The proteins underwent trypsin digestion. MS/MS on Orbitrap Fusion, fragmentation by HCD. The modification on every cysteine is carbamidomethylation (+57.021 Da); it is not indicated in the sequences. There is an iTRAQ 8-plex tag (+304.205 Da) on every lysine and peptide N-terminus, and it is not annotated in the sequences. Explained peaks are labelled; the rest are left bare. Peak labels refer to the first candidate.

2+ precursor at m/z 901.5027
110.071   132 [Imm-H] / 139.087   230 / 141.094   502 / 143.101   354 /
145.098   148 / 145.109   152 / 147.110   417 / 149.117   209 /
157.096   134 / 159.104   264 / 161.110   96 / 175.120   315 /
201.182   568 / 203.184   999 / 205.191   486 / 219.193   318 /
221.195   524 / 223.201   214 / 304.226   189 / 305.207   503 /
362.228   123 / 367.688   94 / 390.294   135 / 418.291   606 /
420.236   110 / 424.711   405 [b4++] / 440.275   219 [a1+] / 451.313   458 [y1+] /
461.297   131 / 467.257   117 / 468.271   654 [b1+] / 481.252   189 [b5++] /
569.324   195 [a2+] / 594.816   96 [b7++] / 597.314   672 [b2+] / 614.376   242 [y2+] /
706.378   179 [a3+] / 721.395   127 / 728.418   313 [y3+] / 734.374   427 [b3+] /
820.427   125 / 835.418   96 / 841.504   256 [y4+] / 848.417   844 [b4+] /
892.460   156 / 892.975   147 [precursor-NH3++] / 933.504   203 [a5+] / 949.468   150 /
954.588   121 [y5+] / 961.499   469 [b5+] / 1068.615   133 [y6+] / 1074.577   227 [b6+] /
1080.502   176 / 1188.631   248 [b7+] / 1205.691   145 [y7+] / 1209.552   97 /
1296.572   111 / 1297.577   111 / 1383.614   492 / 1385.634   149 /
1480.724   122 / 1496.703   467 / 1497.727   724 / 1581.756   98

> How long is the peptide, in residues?
Number of residues: 9.

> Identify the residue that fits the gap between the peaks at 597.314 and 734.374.
The observed gap, 137.060, agrees with the residue mass of histidine (H), 137.059.

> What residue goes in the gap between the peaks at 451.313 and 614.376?
The observed gap, 163.063, agrees with the residue mass of tyrosine (Y), 163.063.

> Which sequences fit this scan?
YEHNIINYK
Confidence: 99%

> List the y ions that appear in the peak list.
y1, y2, y3, y4, y5, y6 and y7.